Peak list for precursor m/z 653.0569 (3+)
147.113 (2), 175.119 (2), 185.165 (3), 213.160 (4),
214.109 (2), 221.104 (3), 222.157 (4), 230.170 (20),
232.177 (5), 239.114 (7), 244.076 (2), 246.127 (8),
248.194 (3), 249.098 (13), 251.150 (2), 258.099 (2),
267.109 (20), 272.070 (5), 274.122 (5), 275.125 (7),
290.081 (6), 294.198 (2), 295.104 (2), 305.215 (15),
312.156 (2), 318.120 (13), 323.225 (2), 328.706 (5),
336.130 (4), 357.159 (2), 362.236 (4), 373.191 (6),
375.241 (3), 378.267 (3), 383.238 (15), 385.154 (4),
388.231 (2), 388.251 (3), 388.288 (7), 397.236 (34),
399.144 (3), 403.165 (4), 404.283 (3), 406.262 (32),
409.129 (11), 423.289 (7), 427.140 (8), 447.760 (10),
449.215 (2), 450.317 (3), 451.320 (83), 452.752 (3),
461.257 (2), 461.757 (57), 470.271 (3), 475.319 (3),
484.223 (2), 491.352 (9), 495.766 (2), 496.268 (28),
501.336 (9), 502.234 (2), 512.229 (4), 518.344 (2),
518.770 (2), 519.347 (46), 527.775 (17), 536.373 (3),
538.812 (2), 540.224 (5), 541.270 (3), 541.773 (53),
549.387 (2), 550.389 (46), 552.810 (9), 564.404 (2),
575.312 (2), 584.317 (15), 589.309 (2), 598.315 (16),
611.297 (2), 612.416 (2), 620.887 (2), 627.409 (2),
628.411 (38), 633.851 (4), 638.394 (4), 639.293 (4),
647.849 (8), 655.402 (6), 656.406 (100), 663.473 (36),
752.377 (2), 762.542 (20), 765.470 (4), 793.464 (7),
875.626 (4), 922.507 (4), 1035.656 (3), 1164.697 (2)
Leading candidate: (tmtpro)-TLHHEC(cam)IVLVK(tmtpro) 99%
PTMs: a TMTpro tag on the N-terminus, carbamidomethylation on C6 and a TMTpro tag on K11
Monoisotopic mass: 1956.1476 Da
Precursor mass error: +0.7 ppm
Intensity explained: 75%
Backbone bonds with an ion: 10 of 10
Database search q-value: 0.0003
Source protein: ADP-sugar pyrophosphatase (Nudt5, Q6AY63)
Protein positions: 71-81
Protein's organism: Rattus norvegicus
Order taken from the database: none
Matched peaks: 451.320 [y1 +K(tmtpro)], 550.389 [y2 +V], 663.473 [y3 +L], 762.542 [y4 +V], 875.626 [y5 +I], 1035.656 [y6 +C(cam)], 1164.697 [y7 +E], 406.262 [b1 +(tmtpro)-T], 519.347 [b2 +L], 656.406 [b3 +H], 328.706 [b3^2+], 793.464 [b4 +H], 397.236 [b4^2+], 922.507 [b5 +E], 461.757 [b5^2+], 541.773 [b6^2+ +C(cam)], 598.315 [b7^2+ +I], 647.849 [b8^2+ +V], 501.336 [b2-H2O], 638.394 [b3-H2O], 388.231 [b4-H2O^2+], 452.752 [b5-H2O^2+], 589.309 [b7-H2O^2+], 378.267 [a1], 491.352 [a2], 628.411 [a3], 765.470 [a4], 185.165 [int. IV-CO], 213.160 [int. IV], 239.114 [int. HE-CO], 246.127 [int. C(cam)I-CO], 249.098 [int. HE-H2O], 251.150 [int. LH], 267.109 [int. HE], 272.070 [int. EC(cam)-H2O], 274.122 [int. C(cam)I], 275.125 [int. HH], 290.081 [int. EC(cam)], 373.191 [int. C(cam)IV], 385.154 [int. EC(cam)I-H2O], 403.165 [int. EC(cam)I], 409.129 [int. HEC(cam)-H2O], 427.140 [int. HEC(cam)], 502.234 [int. EC(cam)IV], 540.224 [int. HEC(cam)I], 305.215 [intact tag]

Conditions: Derived from Rattus norvegicus. Sample conditions: material: whole brain. The proteins had been digested by trypsin. The spectra come from Orbitrap Fusion, and fragmentation was by HCD.